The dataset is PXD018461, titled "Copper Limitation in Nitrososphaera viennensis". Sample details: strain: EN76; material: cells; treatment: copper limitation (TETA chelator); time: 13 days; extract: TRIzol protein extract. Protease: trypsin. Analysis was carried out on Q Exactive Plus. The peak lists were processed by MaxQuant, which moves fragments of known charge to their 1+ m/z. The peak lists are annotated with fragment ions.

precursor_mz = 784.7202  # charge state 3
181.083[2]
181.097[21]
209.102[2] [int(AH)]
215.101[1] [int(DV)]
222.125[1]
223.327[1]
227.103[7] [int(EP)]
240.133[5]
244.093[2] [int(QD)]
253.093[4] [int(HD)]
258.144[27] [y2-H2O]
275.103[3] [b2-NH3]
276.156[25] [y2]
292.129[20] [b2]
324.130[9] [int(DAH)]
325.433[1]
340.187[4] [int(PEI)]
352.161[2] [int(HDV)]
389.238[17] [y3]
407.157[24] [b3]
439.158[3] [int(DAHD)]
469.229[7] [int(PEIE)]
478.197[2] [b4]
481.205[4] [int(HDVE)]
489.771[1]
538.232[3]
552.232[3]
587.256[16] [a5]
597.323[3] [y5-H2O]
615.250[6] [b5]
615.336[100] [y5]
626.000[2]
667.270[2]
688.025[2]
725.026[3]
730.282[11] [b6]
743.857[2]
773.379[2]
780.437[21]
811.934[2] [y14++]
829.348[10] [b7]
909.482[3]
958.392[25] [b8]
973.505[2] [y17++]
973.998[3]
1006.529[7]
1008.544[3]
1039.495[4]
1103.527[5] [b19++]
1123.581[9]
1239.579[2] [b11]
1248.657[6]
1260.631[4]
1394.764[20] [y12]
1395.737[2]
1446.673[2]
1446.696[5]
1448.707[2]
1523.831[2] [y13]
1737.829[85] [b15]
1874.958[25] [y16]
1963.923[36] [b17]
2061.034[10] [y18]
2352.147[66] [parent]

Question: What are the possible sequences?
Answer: YQDAHDVEPALNRIDPEIEK [confident]

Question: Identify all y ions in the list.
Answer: y2, y3, y5, y12, y13, y14, y16, y17 and y18.

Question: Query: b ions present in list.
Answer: b2, b3, b4, b5, b6, b7, b8, b11, b15, b17 and b19.

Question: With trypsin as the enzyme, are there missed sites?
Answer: Cleavage was missed after R13, for a total of 1.